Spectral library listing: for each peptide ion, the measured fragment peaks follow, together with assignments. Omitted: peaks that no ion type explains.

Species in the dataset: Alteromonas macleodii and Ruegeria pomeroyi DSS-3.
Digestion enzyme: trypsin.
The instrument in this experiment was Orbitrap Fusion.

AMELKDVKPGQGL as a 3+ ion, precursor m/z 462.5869
<pre>
(175.09 999) = a2
(471.25 765) = y5
(203.08 433) = b2
(454.23 397) = y5-NH3
(813.45 327) = y8
(261.09 327) = int ME
(283.14 301) = int PGQ
(189.12 298) = y2
(332.13 275) = b3
(599.35 232) = y6
(583.33 216) = y11-H2O++
(242.19 160) = int LK
(233.10 150) = int ME-CO
(155.08 146) = int PG
(698.42 143) = y7
(340.16 135) = int PGQG
(796.42 135) = y8-NH3
(688.33 125) = b6
(941.54 123) = y9
(171.11 116) = y2-H2O
(300.15 110) = y3-NH3
(582.32 108) = y6-NH3
(486.26 102) = int ELKD
(787.40 91) = b7
(657.86 85) = y12++
(343.20 85) = int KDV
(357.17 82) = y4-NH3
(299.17 81) = y3-H2O
(394.21 79) = b7++
(186.09 68) = int GQ
</pre>
Certainty: 99%

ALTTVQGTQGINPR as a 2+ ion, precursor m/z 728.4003
<pre>
(970.51 999) = y9
(842.45 990) = y8
(272.17 438) = y2
(185.13 375) = b2
(157.13 349) = a2
(185.09 338) = int TT-H2O
(175.12 308) = y1
(953.48 298) = y9-NH3
(386.21 291) = y3
(556.32 249) = y5
(1170.62 231) = y11
(684.38 211) = y6
(785.43 166) = y7
(268.17 166) = b3-H2O
(173.13 149) = int TV-CO
(952.50 131) = y9-H2O
(228.13 128) = int VQ
(1271.66 124) = y12
(468.28 108) = b5-H2O
(255.15 96) = y2-NH3
(203.10 92) = int TT
(824.44 88) = y8-H2O
(201.12 57) = int TV
(158.09 56) = y1-NH3
</pre>
Certainty: 99%

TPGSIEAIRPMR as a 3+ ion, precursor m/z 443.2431
<pre>
(565.31 999) = y10++
(409.56 306) = y11+++
(536.80 217) = y9++
(613.84 199) = y11++
(175.12 126) = y1
(171.11 116) = a2
(493.28 112) = y8++
(372.22 95) = y6++
(199.11 75) = b2
(726.41 70) = y6-NH3
(855.45 64) = y7-NH3
(155.08 63) = int PG
(436.74 62) = y7++
(556.31 49) = y10-H2O++
(542.29 44) = y4-NH3
(225.12 38) = int IE-H2O
(173.13 37) = int SI-CO
(655.37 37) = y5-NH3
(242.11 33) = int PGS
(243.13 29) = int IE
(215.14 28) = int IE-CO
(386.18 22) = y3-NH3
(201.09 20) = int EA
(605.33 19) = y11-NH3++
(173.09 18) = int EA-CO
(201.12 18) = int SI
(238.12 13) = b3-H2O
(158.09 12) = y1-NH3
(872.48 12) = y7
(743.43 12) = y6
</pre>
Certainty: 99%